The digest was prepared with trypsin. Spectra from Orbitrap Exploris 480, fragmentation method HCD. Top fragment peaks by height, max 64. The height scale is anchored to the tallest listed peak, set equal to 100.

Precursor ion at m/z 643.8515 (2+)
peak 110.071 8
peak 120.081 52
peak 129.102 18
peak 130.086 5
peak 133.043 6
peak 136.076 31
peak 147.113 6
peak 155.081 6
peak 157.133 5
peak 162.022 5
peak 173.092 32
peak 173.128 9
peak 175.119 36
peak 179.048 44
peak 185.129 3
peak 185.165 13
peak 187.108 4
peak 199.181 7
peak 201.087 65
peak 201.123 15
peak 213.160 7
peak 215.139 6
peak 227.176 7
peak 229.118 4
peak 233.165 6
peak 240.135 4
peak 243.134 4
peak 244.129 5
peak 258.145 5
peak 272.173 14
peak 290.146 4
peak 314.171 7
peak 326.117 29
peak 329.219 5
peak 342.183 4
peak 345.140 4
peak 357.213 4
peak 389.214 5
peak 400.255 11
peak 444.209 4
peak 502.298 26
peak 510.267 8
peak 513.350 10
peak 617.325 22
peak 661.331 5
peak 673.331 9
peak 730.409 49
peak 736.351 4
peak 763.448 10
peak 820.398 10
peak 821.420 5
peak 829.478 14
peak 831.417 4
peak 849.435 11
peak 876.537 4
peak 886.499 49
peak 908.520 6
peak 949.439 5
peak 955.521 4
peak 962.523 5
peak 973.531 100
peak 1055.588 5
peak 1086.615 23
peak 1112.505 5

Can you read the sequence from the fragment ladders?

Precursor record: m/z 643.8515 | charge 2+ | neutral mass 1285.688 Da.

From a start of water plus a proton (19.018), the y ions read from the C-terminal end:
y1 175.119: +156.101 = R
y2 290.146: +115.027 = D
y3 389.214: +99.068 = V
y4 502.298: +113.084 = L/I
y5 617.325: +115.027 = D
y6 730.409: +113.084 = L/I
y7 829.478: +99.069 = V
y8 886.499: +57.021 = G
y9 973.531: +87.032 = S
y10 1086.615: +113.084 = L/I
What remains between the final y ion and the whole peptide (MH+)? 200.08 = possibly A + E (order not shown)

Series: b; read from: N-terminus; start: a proton (1.007):
b2 201.087: +200.080 = possibly A + E (order not shown)
b3 314.171: +113.084 = L/I

The steps fix [200.080]LSGVLDLVDR, where a mass stands for residues that they leave open. I and L are not distinguished.

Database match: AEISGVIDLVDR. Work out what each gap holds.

200.080 Da is AE, whose residues add up to 200.080.
Calculated mass 1285.688 Da; observed 1285.688 Da.

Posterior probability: 0.99
Peak identities:
175.12,y1
290.15,y2
389.21,y3
502.30,y4
617.33,y5
730.41,y6
829.48,y7
886.50,y8
973.53,y9
1086.62,y10
201.09,b2
314.17,b3
955.52,y9-H2O
173.09,a2
173.13,int IS-CO
185.17,int VI-CO
201.12,int IS
213.16,int VI
215.14,int EI-CO
229.12,int ID
240.14,int ISG-H2O
243.13,int EI
244.13,int SGV
258.15,int ISG
357.21,int ISGV